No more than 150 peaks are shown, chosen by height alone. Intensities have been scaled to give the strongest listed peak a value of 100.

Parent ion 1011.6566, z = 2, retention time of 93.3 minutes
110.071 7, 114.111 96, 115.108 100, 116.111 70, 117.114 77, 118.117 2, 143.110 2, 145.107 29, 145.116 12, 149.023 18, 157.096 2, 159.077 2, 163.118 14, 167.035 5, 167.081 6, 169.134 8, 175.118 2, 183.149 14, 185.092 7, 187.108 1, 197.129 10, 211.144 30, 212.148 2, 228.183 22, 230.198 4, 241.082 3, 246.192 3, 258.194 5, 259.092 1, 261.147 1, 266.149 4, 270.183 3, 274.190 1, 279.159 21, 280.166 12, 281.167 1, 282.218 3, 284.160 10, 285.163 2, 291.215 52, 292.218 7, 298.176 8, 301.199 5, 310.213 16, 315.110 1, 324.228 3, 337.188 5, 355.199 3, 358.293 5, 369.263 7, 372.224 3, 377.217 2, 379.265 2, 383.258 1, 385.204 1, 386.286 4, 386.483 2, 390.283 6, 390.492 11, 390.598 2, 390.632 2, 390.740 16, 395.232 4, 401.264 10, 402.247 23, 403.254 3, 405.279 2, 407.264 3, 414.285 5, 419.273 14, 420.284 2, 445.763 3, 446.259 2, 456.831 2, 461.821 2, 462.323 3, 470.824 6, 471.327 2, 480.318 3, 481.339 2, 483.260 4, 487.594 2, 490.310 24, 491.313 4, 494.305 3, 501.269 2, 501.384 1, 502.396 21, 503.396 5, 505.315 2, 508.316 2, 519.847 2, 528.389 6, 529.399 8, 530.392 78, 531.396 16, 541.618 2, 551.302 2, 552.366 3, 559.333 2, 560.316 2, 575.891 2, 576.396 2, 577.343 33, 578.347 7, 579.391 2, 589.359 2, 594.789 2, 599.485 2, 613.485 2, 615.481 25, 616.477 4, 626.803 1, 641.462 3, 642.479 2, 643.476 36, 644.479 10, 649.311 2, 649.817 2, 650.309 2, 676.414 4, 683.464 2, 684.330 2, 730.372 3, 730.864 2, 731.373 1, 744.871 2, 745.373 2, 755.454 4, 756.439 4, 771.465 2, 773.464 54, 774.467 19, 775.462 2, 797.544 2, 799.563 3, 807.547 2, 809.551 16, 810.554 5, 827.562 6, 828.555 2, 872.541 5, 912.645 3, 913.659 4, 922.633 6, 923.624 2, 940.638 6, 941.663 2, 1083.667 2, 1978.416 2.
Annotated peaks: y(1) +K(+144.10) at 291.22; y(2) +Q at 419.27; y(3) +A at 490.31; y(4) +S at 577.34; y(5) +V at 676.41; y(6) +P at 773.46; y(7) +V at 872.54; b(1) +(+144.10)-L at 258.19; b(2) +K(+144.10) at 530.39; b(3) +L at 643.48; b(5) +PS at 827.56; b(6) +I at 940.64; b(8)^2+ +PL at 575.89; y(1)-NH3 at 274.19; y(2)-H2O at 401.26; y(2)-NH3 at 402.25; y(4)-H2O at 559.33; y(4)-NH3 at 560.32; y(6)-H2O at 755.45; y(6)-NH3 at 756.44; b(5)-H2O at 809.55; b(6)-H2O at 922.63; b(6)-NH3 at 923.62; a(1) at 230.20; a(2) at 502.40; a(3) at 615.48; a(5) at 799.56; a(6) at 912.65; internal PS-CO at 157.10; internal SA at 159.08; internal PS-H2O at 167.08; internal VP-CO at 169.13; internal LP-CO at 183.15; internal PS at 185.09; internal VS at 187.11; internal VP at 197.13; internal LP at 211.14; internal PVS-H2O at 266.15; internal LPS-H2O at 280.17; internal PVS at 284.16; internal LPS at 298.18; internal PLV at 310.21; internal IPL at 324.23; internal PVSA at 355.20; internal K(+144.10)L-CO at 358.29; internal K(+144.10)L at 386.29; internal PSIP at 395.23; internal PLVP at 407.26; internal PVSAQ at 483.26; internal PSIPL at 508.32; reporter ion at 114.11; reporter ion at 115.11; reporter ion at 116.11; reporter ion at 117.11; reporter ion isotope at 118.12; internal LP isotope at 212.15; internal LPS-H2O isotope at 281.17; internal PVS isotope at 285.16; y(1) isotope at 292.22; y(2)-NH3 isotope at 403.25; y(3) isotope at 491.31; a(2) isotope at 503.40; b(2) isotope at 531.40; b(8)^2+ isotope at 576.40; y(4) isotope at 578.35; b(3) isotope at 644.48; y(6) isotope at 774.47; b(5)-H2O isotope at 810.55
Candidates, best first:
- (+144.10)-LK(+144.10)LPSIPLVPVSAQK(+144.10), very strong
Modifications: an iTRAQ 4-plex tag on the N-terminus, an iTRAQ 4-plex tag on K2 and an iTRAQ 4-plex tag on K15; Monoisotopic mass: 2021.2978 Da; Error: +0.4 ppm; Share of listed intensity explained: 75%; Bond coverage: 12 of 14; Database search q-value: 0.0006; Source protein: Mitochondrial import receptor subunit TOM34 (TOMM34, Q15785); Residues: 142-156; Protein's organism: Homo sapiens; Observed mass: 2021.299 Da

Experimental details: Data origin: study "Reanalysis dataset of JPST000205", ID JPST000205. In terms of species, the sample is from Homo sapiens. Sample details: strain: HCT116; material: cells; health: colorectal cancer; itraq mix: metastatic clone (116, 117) vs non-metastatic parent clone (114, 115). Proteolysis: trypsin. Run on LTQ Orbitrap Velos.